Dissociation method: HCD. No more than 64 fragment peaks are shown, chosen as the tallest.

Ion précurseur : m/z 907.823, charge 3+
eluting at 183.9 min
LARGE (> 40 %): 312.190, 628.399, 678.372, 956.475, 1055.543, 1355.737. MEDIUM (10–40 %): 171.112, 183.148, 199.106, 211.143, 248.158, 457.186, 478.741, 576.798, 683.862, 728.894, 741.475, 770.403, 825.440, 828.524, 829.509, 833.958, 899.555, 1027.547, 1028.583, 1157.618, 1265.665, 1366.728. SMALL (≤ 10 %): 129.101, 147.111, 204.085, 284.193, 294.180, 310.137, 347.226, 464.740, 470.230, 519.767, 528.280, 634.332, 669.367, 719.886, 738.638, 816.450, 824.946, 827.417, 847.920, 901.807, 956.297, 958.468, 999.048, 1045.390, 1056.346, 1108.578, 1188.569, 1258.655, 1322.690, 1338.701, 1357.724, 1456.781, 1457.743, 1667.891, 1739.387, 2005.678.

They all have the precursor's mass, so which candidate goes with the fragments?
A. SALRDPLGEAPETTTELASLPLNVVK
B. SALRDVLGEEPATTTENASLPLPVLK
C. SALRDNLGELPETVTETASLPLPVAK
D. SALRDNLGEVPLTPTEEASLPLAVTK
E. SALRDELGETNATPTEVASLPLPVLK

D, which is SALRDNLGEVPLTPTEEASLPLAVTK. In terms of matched b and y ions, the counts are 1 for A, 1 for B, 4 for C, 22 for D and 1 for E.

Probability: 99%
Peak assignments: 1055.543 = b10, 956.475 = b9, 678.372 = y13 2+, 312.190 = internal PLT, 1355.737 = y13, 628.399 = y6, 211.143 = internal PL, 1366.728 = b13, 899.555 = y9, 828.524 = y8, 833.958 = y16 2+, 183.148 = internal PL-CO, 728.894 = y14 2+, 1028.583 = y10, 1265.665 = b12, 741.475 = y7, 576.798 = b11 2+, 248.158 = y2, 478.741 = b9 2+, 1027.547 = a10, 825.440 = y16-NH3 2+, 683.862 = b13 2+, 199.106 = internal TP, 1157.618 = y11, 171.112 = internal LG, 770.403 = b7, 824.946 = y16-H2O 2+, 294.180 = internal PLT-H2O, 719.886 = y14-H2O 2+, 284.193 = internal LAV, 528.280 = b10 2+, 669.367 = y13-H2O 2+, 347.226 = y3, 129.101 = y1-H2O, 470.230 = b9-NH3 2+, 147.111 = y1, 1456.781 = y14, 827.417 = b8, 519.767 = b10-NH3 2+, 1338.701 = y13-NH3, 901.807 = parent-H2O 3+